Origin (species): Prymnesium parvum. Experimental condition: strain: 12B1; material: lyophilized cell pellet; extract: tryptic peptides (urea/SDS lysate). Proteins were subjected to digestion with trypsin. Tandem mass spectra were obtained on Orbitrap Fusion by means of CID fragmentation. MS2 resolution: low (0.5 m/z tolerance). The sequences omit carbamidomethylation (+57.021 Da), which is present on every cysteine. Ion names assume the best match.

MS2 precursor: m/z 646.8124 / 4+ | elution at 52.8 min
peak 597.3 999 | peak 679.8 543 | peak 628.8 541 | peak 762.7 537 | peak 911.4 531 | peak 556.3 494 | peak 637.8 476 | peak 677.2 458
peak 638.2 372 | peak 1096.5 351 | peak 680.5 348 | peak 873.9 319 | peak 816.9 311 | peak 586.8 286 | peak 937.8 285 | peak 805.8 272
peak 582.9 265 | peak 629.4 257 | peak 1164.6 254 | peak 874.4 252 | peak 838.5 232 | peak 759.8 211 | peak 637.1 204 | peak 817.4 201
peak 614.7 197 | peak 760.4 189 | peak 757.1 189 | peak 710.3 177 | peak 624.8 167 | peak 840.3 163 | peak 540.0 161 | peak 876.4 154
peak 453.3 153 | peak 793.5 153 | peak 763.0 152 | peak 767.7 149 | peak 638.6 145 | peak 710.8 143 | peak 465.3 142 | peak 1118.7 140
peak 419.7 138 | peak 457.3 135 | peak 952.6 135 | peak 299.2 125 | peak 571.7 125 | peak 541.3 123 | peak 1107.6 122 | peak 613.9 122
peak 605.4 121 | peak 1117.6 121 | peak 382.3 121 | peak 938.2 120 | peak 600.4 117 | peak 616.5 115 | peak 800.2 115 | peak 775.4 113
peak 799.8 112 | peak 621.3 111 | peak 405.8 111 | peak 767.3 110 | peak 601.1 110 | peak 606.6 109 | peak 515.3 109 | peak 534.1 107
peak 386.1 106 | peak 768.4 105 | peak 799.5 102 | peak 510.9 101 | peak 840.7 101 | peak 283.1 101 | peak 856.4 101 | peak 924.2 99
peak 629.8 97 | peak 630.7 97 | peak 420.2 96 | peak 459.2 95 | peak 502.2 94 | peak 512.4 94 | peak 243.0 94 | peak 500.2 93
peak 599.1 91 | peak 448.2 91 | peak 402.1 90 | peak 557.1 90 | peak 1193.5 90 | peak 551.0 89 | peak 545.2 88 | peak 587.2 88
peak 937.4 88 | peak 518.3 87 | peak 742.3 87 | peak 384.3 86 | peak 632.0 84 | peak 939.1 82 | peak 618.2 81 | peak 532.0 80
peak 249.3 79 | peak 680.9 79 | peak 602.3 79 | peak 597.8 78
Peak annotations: 299.2 is b3; 384.3 is b8^2; 556.3 is b5; 586.8 is y12^2; 613.9 is b12^2; 677.2 is y20^3; 679.8 is y13^2; 710.3 is b7; 762.7 is y22^3; 767.3 is b8; 816.9 is y15^2; 838.5 is b9; 873.9 is y16^2; 938.2 is y18^2; 952.6 is b10
Candidates:
- GLKPCPGGANNCWSTAGPGKNELAK (confident)
Modifications: only the fixed ones
Chemical formula: C109H174N34O35S2
Calculated monoisotopic mass: 2583.2322 Da
Precursor error: -4.5 ppm
Explained intensity: 23%
Bond coverage: 8 of 24
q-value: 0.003
From protein: 4a-hydroxytetrahydrobiopterin dehydratase (AB1Y20_013313, A0AB34INY4)
Taxon: Prymnesium parvum
Neutral mass: 2583.220 Da
Specificity: one end was not made by the enzyme
Stretches of unproven order: G1-K3, P4-C5, P6-G7, N11-C12, S14-K25